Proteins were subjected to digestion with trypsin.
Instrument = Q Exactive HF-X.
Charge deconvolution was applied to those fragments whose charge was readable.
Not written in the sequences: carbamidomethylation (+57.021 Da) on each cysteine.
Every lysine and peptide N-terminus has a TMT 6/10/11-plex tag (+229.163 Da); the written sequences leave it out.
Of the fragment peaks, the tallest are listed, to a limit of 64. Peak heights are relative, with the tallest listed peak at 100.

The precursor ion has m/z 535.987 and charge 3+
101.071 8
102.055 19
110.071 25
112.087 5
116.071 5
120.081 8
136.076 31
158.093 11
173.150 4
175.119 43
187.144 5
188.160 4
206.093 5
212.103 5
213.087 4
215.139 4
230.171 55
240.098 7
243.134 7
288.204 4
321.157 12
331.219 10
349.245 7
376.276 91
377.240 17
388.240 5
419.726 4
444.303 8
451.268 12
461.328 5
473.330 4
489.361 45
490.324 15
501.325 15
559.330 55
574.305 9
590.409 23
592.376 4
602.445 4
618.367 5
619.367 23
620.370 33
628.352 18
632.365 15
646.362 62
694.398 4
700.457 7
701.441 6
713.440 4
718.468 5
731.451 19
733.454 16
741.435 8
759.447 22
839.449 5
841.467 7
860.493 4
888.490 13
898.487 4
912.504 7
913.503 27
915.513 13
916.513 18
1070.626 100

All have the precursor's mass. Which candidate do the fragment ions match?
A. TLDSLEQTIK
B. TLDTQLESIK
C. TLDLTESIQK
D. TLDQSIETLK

Final answer: A, TLDSLEQTIK.

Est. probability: 99%
What each peak is: Q immonium (101.071), E immonium (102.055), whole tag (230.171), b1 (331.219), y1 (376.276), b2 (444.303), y2 (489.361), b3 (559.330), y3 (590.409), a4 (618.367), b4-H2O (628.352), b4 (646.362), y4-H2O (700.457), y4-NH3 (701.441), y4 (718.468), a5 (731.451), b5-H2O (741.435), b5 (759.447), a6 (860.493), b6 (888.490)